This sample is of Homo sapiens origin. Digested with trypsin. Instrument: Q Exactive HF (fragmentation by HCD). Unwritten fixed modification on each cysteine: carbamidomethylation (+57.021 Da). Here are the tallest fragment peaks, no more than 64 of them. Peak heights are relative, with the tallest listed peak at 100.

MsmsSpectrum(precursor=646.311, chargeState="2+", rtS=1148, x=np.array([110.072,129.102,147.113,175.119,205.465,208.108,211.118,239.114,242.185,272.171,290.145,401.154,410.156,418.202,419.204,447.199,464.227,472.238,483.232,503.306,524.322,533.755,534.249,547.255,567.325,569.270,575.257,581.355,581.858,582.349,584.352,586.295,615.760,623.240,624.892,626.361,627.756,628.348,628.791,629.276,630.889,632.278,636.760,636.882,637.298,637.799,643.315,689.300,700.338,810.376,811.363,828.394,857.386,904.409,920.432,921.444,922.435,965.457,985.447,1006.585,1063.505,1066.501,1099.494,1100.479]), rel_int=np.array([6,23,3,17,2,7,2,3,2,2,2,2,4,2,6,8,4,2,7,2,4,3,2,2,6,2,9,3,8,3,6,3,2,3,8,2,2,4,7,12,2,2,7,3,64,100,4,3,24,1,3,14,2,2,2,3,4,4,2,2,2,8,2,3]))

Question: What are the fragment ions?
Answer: 175.12 (y1+); 290.15 (y2+); 418.20 (y3+); 586.30 (y5+); 643.32 (y6+); 700.34 (y7+); 828.39 (y8+); 965.46 (y9+); 483.23 (y9++); 1066.50 (y10+); 533.76 (y10++); 464.23 (b4+); 569.27 (y5-NH3+); 811.36 (y8-NH3+); 208.11 (b2-H2O+); 447.20 (b4-NH3+); 575.26 (b5-NH3+); 632.28 (b6-NH3+); 689.30 (b7-NH3+); 857.39 (b9-NH3+); 985.45 (b10-NH3+); 1099.49 (b11-H2O+); 1100.48 (b11-NH3+); 637.80 (prec-NH3++); 211.12 (int(TH-CO)); 239.11 (int(TH)); 110.07 (Imm-H)

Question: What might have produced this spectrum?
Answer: QPTHQGGPAQDR
Posterior probability: 0.99

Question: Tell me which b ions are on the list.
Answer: b4.

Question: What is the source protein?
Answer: Superkiller complex protein 2 (SKIC2, Q15477), residues 540 to 551.

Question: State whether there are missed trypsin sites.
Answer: It has none.